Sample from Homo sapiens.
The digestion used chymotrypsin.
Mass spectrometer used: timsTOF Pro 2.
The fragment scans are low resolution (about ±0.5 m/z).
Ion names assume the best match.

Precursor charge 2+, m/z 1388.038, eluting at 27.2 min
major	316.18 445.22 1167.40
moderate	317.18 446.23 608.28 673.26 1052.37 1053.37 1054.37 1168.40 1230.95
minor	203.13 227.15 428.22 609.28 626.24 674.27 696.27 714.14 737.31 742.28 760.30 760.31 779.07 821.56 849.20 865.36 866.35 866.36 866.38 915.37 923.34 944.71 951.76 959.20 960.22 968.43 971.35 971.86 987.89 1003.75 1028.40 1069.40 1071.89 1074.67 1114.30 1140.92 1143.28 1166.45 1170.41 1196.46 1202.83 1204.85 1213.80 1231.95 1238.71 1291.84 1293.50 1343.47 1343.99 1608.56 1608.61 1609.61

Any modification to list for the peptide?
No, none.

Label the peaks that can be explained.
316.18	y3 +PEA
445.22	y4 +E
608.28	y5 +Y
737.31	y6 +E
865.36	y7 +Q
1028.40	y8 +Y
1608.61	y13
673.26	b6
760.30	b7 +S
923.34	b8 +Y
1052.37	b9 +E
1167.40	b10 +D
428.22	y4-NH3
742.28	b7-H2O
1343.47	b12-H2O
446.23	y4 iso1
609.28	y5 iso1
674.27	b6 iso1
866.35	y7 iso1
1053.37	b9 iso1
1168.40	b10 iso1
1609.61	y13 iso1

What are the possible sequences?
1) MEPEGESYEDPPQEEYQEYEPEA (0.99)

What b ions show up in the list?
b6, b7, b8, b9 and b10.